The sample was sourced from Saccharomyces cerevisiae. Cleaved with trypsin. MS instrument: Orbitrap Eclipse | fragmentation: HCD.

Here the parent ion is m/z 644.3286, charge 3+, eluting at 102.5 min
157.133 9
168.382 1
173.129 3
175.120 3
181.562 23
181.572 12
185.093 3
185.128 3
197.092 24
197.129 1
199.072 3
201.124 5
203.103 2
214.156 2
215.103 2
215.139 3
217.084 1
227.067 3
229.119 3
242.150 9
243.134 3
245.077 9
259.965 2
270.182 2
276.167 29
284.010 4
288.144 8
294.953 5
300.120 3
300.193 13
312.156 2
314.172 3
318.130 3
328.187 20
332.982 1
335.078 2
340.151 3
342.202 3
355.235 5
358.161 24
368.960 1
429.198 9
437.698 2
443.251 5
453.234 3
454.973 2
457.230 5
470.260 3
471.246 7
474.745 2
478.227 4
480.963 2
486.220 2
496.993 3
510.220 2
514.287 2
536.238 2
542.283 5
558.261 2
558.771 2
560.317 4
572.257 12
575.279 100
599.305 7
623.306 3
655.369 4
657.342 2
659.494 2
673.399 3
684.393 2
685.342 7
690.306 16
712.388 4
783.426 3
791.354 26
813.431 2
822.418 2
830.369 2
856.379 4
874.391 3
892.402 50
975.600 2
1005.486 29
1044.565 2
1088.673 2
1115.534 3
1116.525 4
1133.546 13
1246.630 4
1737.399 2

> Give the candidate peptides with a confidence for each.
(ac)-TAIEDILQITTDPSDTR - 99%

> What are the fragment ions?
575.279 = y5, 892.402 = y8, 276.167 = y2, 1005.486 = y9, 791.354 = y7, 197.092 = b2-H2O, 358.161 = int(IED), 328.187 = b3, 690.306 = y6, 1133.546 = y10, 300.193 = a3, 572.257 = b5, 242.150 = int(LQ), 245.077 = int(ED), 157.133 = int(AI-CO), 429.198 = int(AIED), 288.144 = y5++, 685.342 = b6, 471.246 = int(IEDI), 201.124 = int(DI-CO), 457.230 = b4, 355.235 = int(ILQ), 1246.630 = y11, 478.227 = y4, 1116.525 = y10-NH3, 470.260 = int(DILQ), 243.134 = int(IE), 229.119 = int(DI), 342.202 = int(DIL), 215.139 = int(IT), 185.093 = int(PS), 175.120 = y1, 300.120 = int(DPS), 874.391 = y8-H2O, 340.151 = int(IED-H2O), 227.067 = int(ED-H2O), 185.128 = int(AI), 318.130 = int(TTD), 314.172 = int(AIE), 1115.534 = y10-H2O, 199.072 = int(TD-H2O), 214.156 = int(LQ-CO), 215.103 = b2, 203.103 = int(TT), 437.698 = y8-H2O++, 217.084 = int(TD), 197.129 = int(IT-H2O)

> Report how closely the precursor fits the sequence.
The deviation from the calculated m/z of 644.3250 is +5.6 ppm.

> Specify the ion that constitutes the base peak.
m/z 575.279 = y5; the last 5 residues (PSDTR), charge 1+.

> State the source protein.
E4 ubiquitin-protein ligase UFD2 (UFD2, P54860), residues 2 to 18.